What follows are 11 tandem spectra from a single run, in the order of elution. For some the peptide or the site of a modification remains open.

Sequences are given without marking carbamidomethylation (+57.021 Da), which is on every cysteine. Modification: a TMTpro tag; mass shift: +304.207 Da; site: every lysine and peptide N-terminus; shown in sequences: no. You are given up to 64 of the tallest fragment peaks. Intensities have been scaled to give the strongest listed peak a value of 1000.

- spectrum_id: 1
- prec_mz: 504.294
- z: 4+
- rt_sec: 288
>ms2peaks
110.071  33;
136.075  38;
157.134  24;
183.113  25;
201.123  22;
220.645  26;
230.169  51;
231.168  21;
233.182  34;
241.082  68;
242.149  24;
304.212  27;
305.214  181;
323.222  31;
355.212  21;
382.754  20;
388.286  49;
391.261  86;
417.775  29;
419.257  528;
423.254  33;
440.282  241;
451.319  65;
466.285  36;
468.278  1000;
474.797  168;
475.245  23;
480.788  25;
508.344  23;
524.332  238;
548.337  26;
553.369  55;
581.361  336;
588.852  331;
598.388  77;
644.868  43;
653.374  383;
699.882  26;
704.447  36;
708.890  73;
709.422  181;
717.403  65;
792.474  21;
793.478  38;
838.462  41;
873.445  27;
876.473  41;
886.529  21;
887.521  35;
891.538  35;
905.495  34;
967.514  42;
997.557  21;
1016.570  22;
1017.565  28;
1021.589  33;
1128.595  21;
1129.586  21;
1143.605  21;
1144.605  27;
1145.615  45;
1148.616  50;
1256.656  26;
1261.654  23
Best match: YLQEEVNINRK
Confidence: high
Monoisotopic mass: 2013.1504 Da
Bonds covered: 9 of 10
Organism: Homo sapiens
Annotation: 468.278 b1+, 653.374 y8++, 581.361 b2+, 588.852 y7++, 440.282 a1+, 524.332 y6++, 305.214 whole tag, 709.422 b3+, 474.797 y5++, 708.890 y9-NH3++, 451.319 y1+, 717.403 y9++, 553.369 a2+, 644.868 y8-NH3++, 838.462 b4+, 136.075 imm Y, 466.285 y5-NH3++, 417.775 y4++, 304.212 y2++, 242.149 LQ internal

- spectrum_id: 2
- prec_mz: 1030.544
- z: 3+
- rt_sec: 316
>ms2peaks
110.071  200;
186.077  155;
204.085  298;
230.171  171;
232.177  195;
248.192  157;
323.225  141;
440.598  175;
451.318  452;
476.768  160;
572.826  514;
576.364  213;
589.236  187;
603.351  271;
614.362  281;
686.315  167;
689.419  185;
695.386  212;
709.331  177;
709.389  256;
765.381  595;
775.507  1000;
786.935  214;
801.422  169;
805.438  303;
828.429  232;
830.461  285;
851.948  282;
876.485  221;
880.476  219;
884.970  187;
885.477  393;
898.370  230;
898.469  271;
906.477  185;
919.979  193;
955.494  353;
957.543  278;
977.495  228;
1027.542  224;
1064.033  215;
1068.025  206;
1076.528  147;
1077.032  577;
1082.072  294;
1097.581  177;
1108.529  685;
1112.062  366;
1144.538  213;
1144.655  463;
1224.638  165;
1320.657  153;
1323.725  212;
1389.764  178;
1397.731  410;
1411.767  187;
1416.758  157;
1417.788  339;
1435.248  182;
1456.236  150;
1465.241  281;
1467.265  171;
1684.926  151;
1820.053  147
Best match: KYEDICPSTHNM[Oxidation]DVPNIK
Confidence: fairly high
Monoisotopic mass: 3088.6143 Da
Bonds covered: 8 of 17
Annotation: 775.507 y4+, 1108.529 b13++, 572.826 b4++, 1144.655 b4+, 451.318 y1+, 1417.788 b6+, 851.948 b9++, 709.389 b6++, 828.429 y12-NH3++, 977.495 b11++, 1323.725 y9-CH4SO+, 110.071 imm H, 1389.764 a6+, 801.422 b8++

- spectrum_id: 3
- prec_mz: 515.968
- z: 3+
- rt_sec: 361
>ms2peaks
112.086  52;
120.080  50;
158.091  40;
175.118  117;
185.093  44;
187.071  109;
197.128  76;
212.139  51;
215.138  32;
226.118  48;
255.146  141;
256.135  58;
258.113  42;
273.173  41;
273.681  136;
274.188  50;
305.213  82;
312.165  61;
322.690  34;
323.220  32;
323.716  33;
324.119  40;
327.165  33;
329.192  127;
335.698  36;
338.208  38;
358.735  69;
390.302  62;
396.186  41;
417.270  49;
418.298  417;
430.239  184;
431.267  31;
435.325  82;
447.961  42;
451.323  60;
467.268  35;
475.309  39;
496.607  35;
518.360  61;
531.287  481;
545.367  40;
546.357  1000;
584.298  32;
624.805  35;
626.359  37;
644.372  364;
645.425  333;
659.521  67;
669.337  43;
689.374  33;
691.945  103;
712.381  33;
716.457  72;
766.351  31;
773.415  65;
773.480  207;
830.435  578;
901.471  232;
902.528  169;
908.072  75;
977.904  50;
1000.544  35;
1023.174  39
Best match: LQVAGEITTGPR
Confidence: high
Monoisotopic mass: 1544.8847 Da
Bonds covered: 10 of 11
Annotation: 546.357 b2+, 830.435 y8+, 531.287 y5+, 418.298 b1+, 644.372 y6+, 645.425 b3+, 901.471 y9+, 773.480 b5+, 430.239 y4+, 902.528 b6+, 255.146 y2-NH3+, 329.192 y3+, 175.118 y1+, 187.071 GE internal, 305.213 whole tag, 197.128 IT-H2O internal, 716.457 b4+, 773.415 y7+, 390.302 a1+, 518.360 a2+, 312.165 y3-NH3+, 112.086 imm R-NH3, 158.091 y1-NH3+, 626.359 y6-H2O+, 1000.544 y10+, 322.690 y6++, 215.138 IT internal

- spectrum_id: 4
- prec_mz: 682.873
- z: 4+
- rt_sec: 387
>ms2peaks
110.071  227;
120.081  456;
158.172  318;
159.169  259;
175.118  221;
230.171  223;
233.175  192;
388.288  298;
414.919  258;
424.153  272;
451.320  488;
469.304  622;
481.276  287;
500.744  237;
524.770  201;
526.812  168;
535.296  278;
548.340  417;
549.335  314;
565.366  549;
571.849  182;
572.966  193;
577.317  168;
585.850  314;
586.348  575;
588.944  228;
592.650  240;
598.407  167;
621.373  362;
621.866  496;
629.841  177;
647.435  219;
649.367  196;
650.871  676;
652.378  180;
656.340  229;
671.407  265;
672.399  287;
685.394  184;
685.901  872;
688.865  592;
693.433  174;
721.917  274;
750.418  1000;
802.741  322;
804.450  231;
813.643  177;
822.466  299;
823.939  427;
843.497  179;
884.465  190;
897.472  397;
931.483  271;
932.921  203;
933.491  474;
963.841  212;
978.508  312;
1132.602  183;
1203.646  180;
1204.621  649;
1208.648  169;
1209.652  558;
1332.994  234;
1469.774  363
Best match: KAESFAQEM[Oxidation]FIEQNK
Confidence: high
Monoisotopic mass: 2727.4723 Da
Bonds covered: 11 of 14
Organism: Homo sapiens
Annotation: 750.418 b8++, 685.901 b7++, 469.304 b3++, 586.348 b5++, 565.366 y2+, 621.866 b6++, 451.320 y1+, 120.081 imm F, 823.939 b9++, 548.340 y2-NH3+, 897.472 b10++, 822.466 y4+, 424.153 EM[Oxidation]F internal, 804.450 y4-H2O+, 693.433 y3+

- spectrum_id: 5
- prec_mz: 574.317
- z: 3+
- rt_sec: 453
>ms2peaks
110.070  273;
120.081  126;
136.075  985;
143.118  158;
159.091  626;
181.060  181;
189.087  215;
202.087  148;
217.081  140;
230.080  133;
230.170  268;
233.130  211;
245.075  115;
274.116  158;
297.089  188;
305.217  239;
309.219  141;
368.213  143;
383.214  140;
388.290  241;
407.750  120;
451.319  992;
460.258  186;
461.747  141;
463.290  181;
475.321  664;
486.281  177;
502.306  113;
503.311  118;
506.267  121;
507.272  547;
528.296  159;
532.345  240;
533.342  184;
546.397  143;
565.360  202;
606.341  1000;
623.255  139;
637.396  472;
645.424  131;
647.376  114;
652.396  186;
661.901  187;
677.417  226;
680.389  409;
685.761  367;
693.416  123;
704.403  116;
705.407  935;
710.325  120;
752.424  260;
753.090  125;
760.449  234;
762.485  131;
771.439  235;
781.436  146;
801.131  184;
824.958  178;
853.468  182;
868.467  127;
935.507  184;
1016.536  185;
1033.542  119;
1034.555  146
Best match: SDVVYTDWK
Confidence: high
Monoisotopic mass: 1719.9329 Da
Bonds covered: 7 of 8
Organism: Homo sapiens
Annotation: 606.341 b3+, 451.319 y1+, 136.075 imm Y, 705.407 b4+, 159.091 imm W, 507.272 b2+, 637.396 y2+, 752.424 y3+, 677.417 a4+, 1016.536 y5+, 853.468 y4+, 868.467 b5+

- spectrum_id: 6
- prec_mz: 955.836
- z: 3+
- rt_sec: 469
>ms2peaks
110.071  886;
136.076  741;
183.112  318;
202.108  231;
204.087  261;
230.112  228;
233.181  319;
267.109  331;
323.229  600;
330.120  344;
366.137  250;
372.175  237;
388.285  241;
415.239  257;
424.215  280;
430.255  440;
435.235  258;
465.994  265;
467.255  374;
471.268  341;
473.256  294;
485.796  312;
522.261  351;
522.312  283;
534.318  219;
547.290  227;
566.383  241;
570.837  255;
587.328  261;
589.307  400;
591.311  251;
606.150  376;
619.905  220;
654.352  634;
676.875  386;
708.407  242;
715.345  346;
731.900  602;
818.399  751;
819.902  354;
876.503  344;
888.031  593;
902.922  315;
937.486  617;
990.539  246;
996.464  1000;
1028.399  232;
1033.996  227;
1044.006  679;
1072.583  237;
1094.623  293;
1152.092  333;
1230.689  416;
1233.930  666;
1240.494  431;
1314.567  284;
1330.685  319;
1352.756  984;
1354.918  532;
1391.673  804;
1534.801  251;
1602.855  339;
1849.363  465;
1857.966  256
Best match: GGETSEMYLIQPDSSVKPYR
Confidence: very low
Annotation: 996.464 b7+, 1352.756 y9+, 136.076 imm Y, 731.900 y10-H2O++, 676.875 y9++, 435.235 y3+, 570.837 y7++

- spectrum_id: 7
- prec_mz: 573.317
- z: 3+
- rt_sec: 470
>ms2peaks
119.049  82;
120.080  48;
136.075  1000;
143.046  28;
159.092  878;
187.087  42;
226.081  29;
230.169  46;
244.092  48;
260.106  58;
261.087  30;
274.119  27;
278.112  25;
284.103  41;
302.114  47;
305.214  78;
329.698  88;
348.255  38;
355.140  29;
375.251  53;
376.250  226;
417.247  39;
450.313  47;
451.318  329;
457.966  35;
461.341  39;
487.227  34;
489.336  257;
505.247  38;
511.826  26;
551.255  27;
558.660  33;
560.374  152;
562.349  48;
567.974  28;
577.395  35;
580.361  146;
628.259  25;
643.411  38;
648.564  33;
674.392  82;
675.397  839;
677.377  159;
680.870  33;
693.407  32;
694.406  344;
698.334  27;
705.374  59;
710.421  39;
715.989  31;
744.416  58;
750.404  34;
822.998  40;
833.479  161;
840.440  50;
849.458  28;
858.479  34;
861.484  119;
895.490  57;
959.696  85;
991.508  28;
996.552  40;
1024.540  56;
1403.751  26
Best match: AIADWYNEK
Confidence: high
Monoisotopic mass: 1716.9332 Da
Bonds covered: 8 of 8
Organism: Homo sapiens
Annotation: 136.075 imm Y, 159.092 imm W, 675.397 b4+, 694.406 y3+, 451.318 y1+, 489.336 b2+, 376.250 b1+, 833.479 a5+, 677.377 y3-NH3+, 560.374 b3+, 580.361 y2+, 861.484 b5+, 305.214 whole tag, 1024.540 b6+, 840.440 y4-NH3+, 244.092 NE internal, 562.349 y2-H2O+, 302.114 DW internal, 996.552 a6+, 461.341 a2+, 348.255 a1+, 226.081 NE-H2O internal, 274.119 DW-CO internal, 278.112 YN internal

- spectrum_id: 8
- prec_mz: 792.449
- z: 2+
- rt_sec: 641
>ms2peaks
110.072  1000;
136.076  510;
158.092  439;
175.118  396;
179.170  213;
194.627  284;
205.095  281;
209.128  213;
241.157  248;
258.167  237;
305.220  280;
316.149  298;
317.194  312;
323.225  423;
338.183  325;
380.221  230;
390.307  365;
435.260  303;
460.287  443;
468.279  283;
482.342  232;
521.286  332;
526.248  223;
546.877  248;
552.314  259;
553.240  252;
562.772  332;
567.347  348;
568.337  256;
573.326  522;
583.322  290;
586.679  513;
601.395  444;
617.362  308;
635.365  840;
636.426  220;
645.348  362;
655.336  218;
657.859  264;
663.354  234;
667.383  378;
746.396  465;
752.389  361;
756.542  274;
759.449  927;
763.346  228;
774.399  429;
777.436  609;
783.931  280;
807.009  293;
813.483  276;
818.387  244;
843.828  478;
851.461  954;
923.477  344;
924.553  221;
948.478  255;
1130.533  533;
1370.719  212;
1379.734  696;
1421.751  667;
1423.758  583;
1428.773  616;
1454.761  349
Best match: LSLDVEIATYR
Confidence: fairly high
Monoisotopic mass: 1582.8891 Da
Bonds covered: 4 of 10
Annotation: 851.461 y7+, 136.076 imm Y, 158.092 y1-NH3+, 175.118 y1+, 390.307 a1+, 752.389 y6+, 338.183 y2+, 783.931 precursor-NH3++, 948.478 y8-H2O+

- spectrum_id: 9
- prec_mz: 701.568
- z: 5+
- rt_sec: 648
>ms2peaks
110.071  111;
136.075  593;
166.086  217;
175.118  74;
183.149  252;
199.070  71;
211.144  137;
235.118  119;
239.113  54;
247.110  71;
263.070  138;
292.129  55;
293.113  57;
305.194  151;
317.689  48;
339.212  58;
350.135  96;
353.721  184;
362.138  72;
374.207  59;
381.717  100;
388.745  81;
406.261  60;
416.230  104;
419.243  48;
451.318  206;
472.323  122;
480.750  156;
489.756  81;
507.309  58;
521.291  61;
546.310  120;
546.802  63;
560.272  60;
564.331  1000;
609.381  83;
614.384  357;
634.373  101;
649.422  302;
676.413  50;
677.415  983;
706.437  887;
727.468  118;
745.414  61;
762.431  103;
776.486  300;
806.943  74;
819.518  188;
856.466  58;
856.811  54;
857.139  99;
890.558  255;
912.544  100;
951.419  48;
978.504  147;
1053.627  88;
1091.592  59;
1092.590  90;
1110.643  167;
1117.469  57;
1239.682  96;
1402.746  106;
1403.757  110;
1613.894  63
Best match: TTGIVM[Oxidation]DSGDGVTHTVPIYEGYALPHAILR
Confidence: high
Monoisotopic mass: 3502.8091 Da
Bonds covered: 16 of 29
Annotation: 564.331 b3+, 677.415 b4+, 706.437 y6+, 136.075 imm Y, 649.422 a4+, 776.486 b5+, 890.558 y8+, 183.149 PI-CO internal, 819.518 y7+, 353.721 y6++, 1110.643 y10+, 305.194 y5++, 263.070 M[Oxidation]D internal, 211.144 PI internal, 472.323 y4+, 235.118 PH internal, 110.071 imm H, 1403.757 y12+ iso1, 1402.746 y12+, 1239.682 y11+, 350.135 YEG internal, 1053.627 y9+, 609.381 y5+, 806.943 y14++, 175.118 y1+, 362.138 VM[Oxidation]D internal, 247.110 VM[Oxidation] internal, 560.272 PIYEG internal, 406.261 b1+, 374.207 PIY internal, 507.309 b2+, 293.113 YE internal, 292.129 GYA internal, 239.113 TH internal

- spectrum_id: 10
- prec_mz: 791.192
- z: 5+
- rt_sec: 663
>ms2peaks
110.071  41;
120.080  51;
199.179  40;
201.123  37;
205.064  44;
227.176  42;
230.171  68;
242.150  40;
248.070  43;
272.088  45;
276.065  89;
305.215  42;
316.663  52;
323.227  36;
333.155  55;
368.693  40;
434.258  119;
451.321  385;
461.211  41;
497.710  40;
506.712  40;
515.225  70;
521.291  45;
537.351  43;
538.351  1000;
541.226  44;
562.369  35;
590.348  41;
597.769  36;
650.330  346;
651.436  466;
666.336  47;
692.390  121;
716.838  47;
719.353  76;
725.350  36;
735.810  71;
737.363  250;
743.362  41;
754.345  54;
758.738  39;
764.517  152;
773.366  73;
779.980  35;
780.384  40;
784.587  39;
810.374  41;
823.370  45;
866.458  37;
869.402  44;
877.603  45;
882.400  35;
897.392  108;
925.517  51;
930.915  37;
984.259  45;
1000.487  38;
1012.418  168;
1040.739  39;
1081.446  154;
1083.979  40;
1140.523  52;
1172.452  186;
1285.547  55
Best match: ESESCDCLQGFQLTHSLGGGTGSGM[Oxidation]GTLLISK
Confidence: fairly high
Monoisotopic mass: 3950.9309 Da
Bonds covered: 14 of 31
Annotation: 538.351 y2+, 651.436 y3+, 451.321 y1+, 650.330 b3+, 737.363 b4+, 1172.452 b7+, 1012.418 b6+, 764.517 y4+, 692.390 y11++, 434.258 b1+, 897.392 b5+, 276.065 CD internal, 719.353 b4-H2O+, 333.155 QGF internal, 1285.547 b8+, 1140.523 b17-NH3++, 120.080 imm F, 521.291 b2+, 877.603 y5+, 869.402 a5+, 205.064 GM[Oxidation] internal, 248.070 SC internal, 305.215 whole tag, 227.176 LL internal, 110.071 imm H, 461.211 QGFQ internal, 242.150 LQ internal, 199.179 LL-CO internal, 1083.979 b16-NH3++, 201.123 SL internal

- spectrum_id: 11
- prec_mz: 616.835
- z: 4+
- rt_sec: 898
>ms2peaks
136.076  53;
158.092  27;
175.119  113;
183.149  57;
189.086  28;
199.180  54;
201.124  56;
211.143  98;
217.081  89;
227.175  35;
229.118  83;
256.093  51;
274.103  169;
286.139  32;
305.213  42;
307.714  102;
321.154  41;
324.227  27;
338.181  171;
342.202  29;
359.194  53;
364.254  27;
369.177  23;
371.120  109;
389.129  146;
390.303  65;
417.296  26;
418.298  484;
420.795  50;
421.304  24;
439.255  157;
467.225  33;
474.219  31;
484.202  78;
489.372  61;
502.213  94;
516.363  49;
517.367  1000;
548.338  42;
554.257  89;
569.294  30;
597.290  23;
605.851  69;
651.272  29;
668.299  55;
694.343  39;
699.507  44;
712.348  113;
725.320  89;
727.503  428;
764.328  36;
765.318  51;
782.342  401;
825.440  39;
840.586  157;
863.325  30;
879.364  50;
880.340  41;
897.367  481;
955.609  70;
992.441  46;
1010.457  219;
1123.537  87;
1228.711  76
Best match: LVPLLDTGDIIIDGGNSEYR
Confidence: high
Monoisotopic mass: 2463.3182 Da
Bonds covered: 16 of 19
Organism: Homo sapiens
Annotation: 517.367 b2+, 418.298 b1+, 897.367 y8+, 727.503 b4+, 782.342 y7+, 1010.457 y9+, 338.181 y2+, 274.103 DTG internal, 840.586 b5+, 439.255 PLLD internal, 389.129 DTGD internal, 175.119 y1+, 211.143 PL internal, 725.320 y6+, 554.257 y4+, 217.081 DT internal, 1123.537 y10+, 229.118 LD internal, 1228.711 b9+, 955.609 b6+, 390.303 a1+, 489.372 a2+, 183.149 PL-CO internal, 201.124 LD-CO internal, 668.299 y5+, 199.180 LL-CO internal, 136.076 imm Y, 765.318 y7-NH3+, 256.093 DTG-H2O internal, 879.364 y8-H2O+, 992.441 y9-H2O+, 699.507 a4+, 305.213 whole tag, 321.154 y2-NH3+, 880.340 y8-NH3+, 764.328 y7-H2O+, 227.175 LL internal, 467.225 y3+, 286.139 GDI internal, 651.272 y5-NH3+, 342.202 LLD internal, 189.086 DT-CO internal, 158.092 y1-NH3+, 324.227 PLL internal

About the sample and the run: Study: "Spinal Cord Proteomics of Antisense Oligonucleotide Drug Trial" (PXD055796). The biological source of the sample is Homo sapiens. Sample details: run type: fraction series; material: spinal cord tissue; extract: high-pH reversed-phase peptide fraction; fraction: 87. Peptides were generated by digestion with trypsin. Peptides were fragmented with HCD and the spectra were recorded on Orbitrap Astral.